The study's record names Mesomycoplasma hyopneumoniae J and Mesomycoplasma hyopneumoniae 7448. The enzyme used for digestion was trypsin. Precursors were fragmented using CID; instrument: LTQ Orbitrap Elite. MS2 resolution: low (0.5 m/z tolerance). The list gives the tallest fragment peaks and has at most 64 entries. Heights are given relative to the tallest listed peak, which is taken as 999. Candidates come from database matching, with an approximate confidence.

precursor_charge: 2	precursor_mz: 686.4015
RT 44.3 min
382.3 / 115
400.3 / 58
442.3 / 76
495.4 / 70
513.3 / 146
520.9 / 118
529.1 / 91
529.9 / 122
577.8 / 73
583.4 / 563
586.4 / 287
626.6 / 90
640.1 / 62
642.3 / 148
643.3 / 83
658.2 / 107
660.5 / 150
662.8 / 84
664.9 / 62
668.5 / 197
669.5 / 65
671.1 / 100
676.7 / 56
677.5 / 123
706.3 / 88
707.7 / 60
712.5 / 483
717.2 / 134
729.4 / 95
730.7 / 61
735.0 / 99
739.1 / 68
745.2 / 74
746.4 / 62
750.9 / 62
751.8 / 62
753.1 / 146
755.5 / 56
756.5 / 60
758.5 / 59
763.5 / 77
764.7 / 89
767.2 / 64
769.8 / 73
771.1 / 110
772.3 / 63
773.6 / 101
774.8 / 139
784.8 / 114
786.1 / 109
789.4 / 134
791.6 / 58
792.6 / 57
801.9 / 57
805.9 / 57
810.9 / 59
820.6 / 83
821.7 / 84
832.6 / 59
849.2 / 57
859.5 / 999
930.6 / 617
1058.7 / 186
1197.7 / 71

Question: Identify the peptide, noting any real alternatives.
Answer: LSIQAFEPVLVR
Est. probability: 0.99

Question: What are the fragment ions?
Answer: 583.4 y5, 712.5 y6 +E, 859.5 y7 +F, 930.6 y8 +A, 1058.7 y9 +Q, 529.9 y9++, 586.4 y10++ +I, 442.3 b4, 513.3 b5 +A, 660.5 b6 +F, 789.4 b7 +E, 1197.7 b11, 495.4 b5-H2O, 677.5 precursor-H2O++

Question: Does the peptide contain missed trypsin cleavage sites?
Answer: Count: 0.

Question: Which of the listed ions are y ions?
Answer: y5, y6, y7, y8, y9 and y10.

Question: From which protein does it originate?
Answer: DNA-directed RNA polymerase subunit beta' (rpoC, Q4A970, Mesomycoplasma hyopneumoniae), residues 515 to 526.